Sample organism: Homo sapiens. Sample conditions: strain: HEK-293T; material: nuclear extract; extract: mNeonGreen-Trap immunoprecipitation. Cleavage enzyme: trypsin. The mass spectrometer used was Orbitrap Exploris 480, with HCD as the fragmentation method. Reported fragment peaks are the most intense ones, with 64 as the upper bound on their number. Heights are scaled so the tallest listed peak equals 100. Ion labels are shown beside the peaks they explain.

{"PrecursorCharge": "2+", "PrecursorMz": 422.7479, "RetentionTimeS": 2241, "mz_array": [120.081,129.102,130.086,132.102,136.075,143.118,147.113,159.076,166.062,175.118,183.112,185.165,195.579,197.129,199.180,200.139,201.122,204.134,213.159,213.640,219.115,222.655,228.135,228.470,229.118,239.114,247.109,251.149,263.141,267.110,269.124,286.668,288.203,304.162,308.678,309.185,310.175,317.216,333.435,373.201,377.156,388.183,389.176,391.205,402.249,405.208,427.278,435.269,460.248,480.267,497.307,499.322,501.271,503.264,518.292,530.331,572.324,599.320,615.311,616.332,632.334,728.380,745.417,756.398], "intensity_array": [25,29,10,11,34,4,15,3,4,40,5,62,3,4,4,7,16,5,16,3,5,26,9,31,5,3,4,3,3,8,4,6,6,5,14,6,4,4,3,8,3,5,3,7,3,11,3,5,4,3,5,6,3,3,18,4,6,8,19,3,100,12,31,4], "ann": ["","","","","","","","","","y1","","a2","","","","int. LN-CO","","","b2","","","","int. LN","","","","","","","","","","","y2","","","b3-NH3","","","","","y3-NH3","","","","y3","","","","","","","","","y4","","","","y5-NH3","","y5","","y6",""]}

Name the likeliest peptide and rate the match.
1. VLNLTER 0.99

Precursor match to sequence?
Against the calculated m/z of 422.7480, the error is -0.2 ppm.